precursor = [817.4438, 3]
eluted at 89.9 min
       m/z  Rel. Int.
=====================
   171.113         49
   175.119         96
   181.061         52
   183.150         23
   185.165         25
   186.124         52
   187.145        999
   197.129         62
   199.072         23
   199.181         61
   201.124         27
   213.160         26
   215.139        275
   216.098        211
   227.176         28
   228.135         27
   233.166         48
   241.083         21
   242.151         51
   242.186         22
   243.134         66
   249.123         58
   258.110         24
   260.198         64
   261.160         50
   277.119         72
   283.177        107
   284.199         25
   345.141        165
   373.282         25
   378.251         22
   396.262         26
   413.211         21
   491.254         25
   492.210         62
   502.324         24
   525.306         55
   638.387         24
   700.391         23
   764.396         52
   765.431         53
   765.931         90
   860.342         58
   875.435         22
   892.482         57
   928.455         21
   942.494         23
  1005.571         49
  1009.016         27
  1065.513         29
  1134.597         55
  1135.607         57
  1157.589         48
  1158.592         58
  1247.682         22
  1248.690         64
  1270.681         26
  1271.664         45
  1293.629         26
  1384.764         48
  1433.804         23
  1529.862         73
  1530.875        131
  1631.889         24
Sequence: TISQEFLTPGKLEINFEELLK selected as M+1
ID confidence: tentative
Competing matches: TISQ[Deamidated]EFLTPGKLEINFEELLK, doubtful
Protein match: Nexilin (NEXN, Q0ZGT2)
Residues: 363-383
Annotation under the best match: 186.124: int GK | 187.145: y3 2+ | 197.129: b2-H2O | 199.181: int LL-CO | 201.124: int IS | 215.139: b2 | 216.098: int SQ | 227.176: int LL | 228.135: int IN | 233.166: int FL-CO | 242.186: y2-H2O | 243.134: int LE | 249.123: int EF-CO | 258.110: int QE | 260.198: y2 | 261.160: int FL | 277.119: int EF | 283.177: int PGK | 345.141: int SQE | 373.282: y3 | 396.262: int PGKL | 491.254: int EFLT | 492.210: int SQEF | 502.324: y4 | 525.306: int PGKLE | 638.387: int PGKLEI | 765.431: y13 2+ | 765.931: y13 2+ isotope | 892.482: y7 | 1005.571: y8 | 1134.597: y9 | 1135.607: y9 isotope | 1247.682: y10 | 1248.690: y10 isotope | 1529.862: y13 | 1530.875: y13 isotope

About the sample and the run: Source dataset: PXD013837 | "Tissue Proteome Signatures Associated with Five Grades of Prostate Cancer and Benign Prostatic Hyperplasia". The sample was prepared from Homo sapiens. Sample details: material: prostate tissue; clinical group: benign prostatic hyperplasia. Proteins were proteolysed with trypsin. Spectra were acquired by HCD fragmentation; the instrument was Q Exactive.